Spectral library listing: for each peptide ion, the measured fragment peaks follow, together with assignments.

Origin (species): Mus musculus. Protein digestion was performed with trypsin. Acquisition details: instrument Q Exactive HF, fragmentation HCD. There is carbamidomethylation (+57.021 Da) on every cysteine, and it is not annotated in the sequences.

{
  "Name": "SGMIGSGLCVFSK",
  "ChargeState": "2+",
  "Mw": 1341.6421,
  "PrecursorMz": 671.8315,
  "m_z": [110.072,120.081,129.103,130.087,136.076,141.103,143.118,145.061,147.113,159.092,171.113,173.129,175.119,183.150,184.072,185.165,186.124,201.124,202.082,213.160,217.138,228.135,229.155,231.080,232.112,234.145,240.135,252.134,255.109,258.145,260.107,270.145,273.120,276.101,282.181,287.171,296.197,297.156,303.304,315.167,330.166,331.144,341.182,359.213,368.193,372.189,373.190,381.214,386.204,387.188,414.271,422.241,443.250,457.277,480.283,574.265,640.313,810.418,862.428,868.471,897.450,954.473,1067.557,1073.560],
  "rel": [135,250,999,121,222,73,154,106,140,66,219,250,133,90,171,70,404,262,123,82,189,90,632,158,92,176,101,72,214,95,121,88,129,291,93,75,84,167,80,283,98,74,85,68,108,115,119,282,127,76,76,71,93,68,104,71,182,128,133,71,111,537,143,84],
  "ann": ["","immonium F","y1-H2O","y1-NH3","","","","b2","y1","","","","","","internal GSG-H2O","","","","internal GSG","","","","","","","y2","internal IGS-H2O","","","internal IGS","","","","b3","","","","","","","","internal GLC","","","y6-H2O++","","internal LCV","y3","","","","","","","y4","","y5","y7","","","y8","y9","y10",""]
}
P(correct): 99%

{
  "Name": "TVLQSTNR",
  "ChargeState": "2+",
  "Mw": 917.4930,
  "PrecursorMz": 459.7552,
  "m_z": [110.072,112.087,115.087,116.071,128.107,129.103,130.087,131.118,136.076,142.098,147.113,155.118,157.109,158.093,159.113,169.098,173.129,175.119,185.165,187.108,195.088,199.108,201.124,209.093,215.139,221.129,225.124,226.156,227.103,229.130,232.141,240.135,242.150,248.161,255.109,257.161,258.145,268.166,271.177,272.135,274.187,289.163,312.119,337.187,344.193,355.198,359.155,390.211,416.262,425.252,442.278,443.262,449.179,470.226,477.242,564.204,587.291,588.273,605.301,607.284,674.358,683.351,701.361,718.385],
  "rel": [66,33,34,37,70,242,47,50,53,27,52,20,21,120,23,23,999,425,22,42,65,21,262,23,31,20,33,41,34,33,27,32,67,25,28,70,23,57,29,59,43,24,42,56,50,41,25,40,33,20,79,67,26,24,315,38,50,115,256,20,24,25,35,575],
  "ann": ["","immonium R-NH3","","","","","","","","","","","y1-H2O","y1-NH3","","","a2","y1","","","","","b2","","","","","","","","","","internal LQ","","","","","","","y2-NH3","","y2","","","","","","y3","","","","","","","y4","","y5-H2O","y5-NH3","y5","","","","y6-NH3","y6"]
}
P(correct): 99%

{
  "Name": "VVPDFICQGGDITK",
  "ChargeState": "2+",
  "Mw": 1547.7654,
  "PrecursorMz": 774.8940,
  "m_z": [110.072,120.081,129.103,130.086,133.043,136.076,145.061,147.113,165.103,171.149,173.056,175.119,178.065,185.092,199.144,213.087,219.150,226.119,226.155,227.103,230.150,233.165,234.145,235.119,244.130,244.166,247.108,248.161,258.109,272.125,274.122,276.134,289.097,303.304,321.069,332.160,355.162,360.156,361.244,391.199,401.113,401.219,402.181,427.234,429.213,444.210,445.245,449.127,473.240,518.168,533.293,590.316,631.250,689.373,701.348,718.375,861.379,878.405,990.397,991.488,998.580,1138.557,1253.578,1350.643],
  "rel": [126,829,609,210,133,153,49,341,72,508,70,61,95,271,135,999,54,149,156,116,65,142,80,200,162,587,54,209,61,114,52,71,178,82,49,56,76,798,117,54,53,78,68,60,114,52,159,58,119,117,52,313,68,67,139,83,105,640,99,231,57,230,158,142],
  "ann": ["","immonium F","y1-H2O","y1-NH3","immonium C(cam)","","","y1","","a2","","","","","b2","","","","","","y2-H2O","","","","","","","y2","","","","","","","","","","internal PDF","y3","","","","internal ICQ","","","","","","internal PDFI","","y5","y6","","","y7-NH3","y7","y8-NH3","y8","","y9","","y10","y11","y12"]
}
P(correct): 99%